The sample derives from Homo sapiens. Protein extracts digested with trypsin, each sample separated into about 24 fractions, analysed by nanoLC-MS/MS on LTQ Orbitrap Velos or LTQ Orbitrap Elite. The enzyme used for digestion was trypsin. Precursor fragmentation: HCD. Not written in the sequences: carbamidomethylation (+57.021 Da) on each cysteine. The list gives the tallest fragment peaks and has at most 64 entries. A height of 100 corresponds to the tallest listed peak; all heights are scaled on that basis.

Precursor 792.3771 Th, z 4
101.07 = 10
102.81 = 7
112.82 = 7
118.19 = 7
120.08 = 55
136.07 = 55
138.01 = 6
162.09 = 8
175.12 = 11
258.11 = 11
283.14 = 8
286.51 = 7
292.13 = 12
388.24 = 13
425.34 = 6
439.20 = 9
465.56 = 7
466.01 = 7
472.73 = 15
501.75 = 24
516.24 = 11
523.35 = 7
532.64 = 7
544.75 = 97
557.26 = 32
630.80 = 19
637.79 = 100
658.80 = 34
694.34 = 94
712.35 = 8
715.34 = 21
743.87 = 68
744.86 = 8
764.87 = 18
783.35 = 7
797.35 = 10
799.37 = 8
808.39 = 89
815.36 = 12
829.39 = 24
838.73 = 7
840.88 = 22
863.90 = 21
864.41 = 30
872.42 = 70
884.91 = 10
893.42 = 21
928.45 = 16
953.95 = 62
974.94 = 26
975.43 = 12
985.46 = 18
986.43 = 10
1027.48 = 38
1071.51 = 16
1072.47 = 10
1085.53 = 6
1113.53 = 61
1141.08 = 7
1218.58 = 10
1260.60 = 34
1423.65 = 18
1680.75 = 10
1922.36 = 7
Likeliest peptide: (ac)-FSSHVGGTLGQFYQEVLWGSPAASDDGRR (0.99)
Calculated monoisotopic mass: 3165.4904 Da
Precursor mass error: -3.5 ppm
Bonds covered: 15 of 28
Protein: Inter-alpha-trypsin inhibitor heavy chain H4 (ITIH4, Q14624)
Protein's organism: Homo sapiens
Stretches of unproven order: F1-T8, P21-D26, G27-R28
Ions assigned: 637.79: y12++ | 544.75: y11++ | 694.34: y13++ | 808.39: y15++ | 872.42: y16++ | 743.87: y14++ | 953.95: y17++ | 1113.53: b11 | 120.08: imm(F) | 136.07: imm(Y) | 1027.48: y18++ | 1260.60: b12 | 557.26: b11++ | 864.41: y16-NH3++ isotope | 829.39: y8-H2O | 840.88: b15++ | 863.90: y16-NH3++ | 630.80: b12++ | 1423.65: b13 | 985.46: b10 | 928.45: b9 | 472.73: y9++ | 388.24: y3 | 815.36: b8 | 292.13: YQ internal | 258.11: QE internal | 175.12: y1 | 516.24: y10++ | 1218.58: y22-NH3++ | 1680.75: b15 | 101.07: imm(Q) | 797.35: b8-H2O | 799.37: y15-H2O++ | 162.09: a1 | 1085.53: a11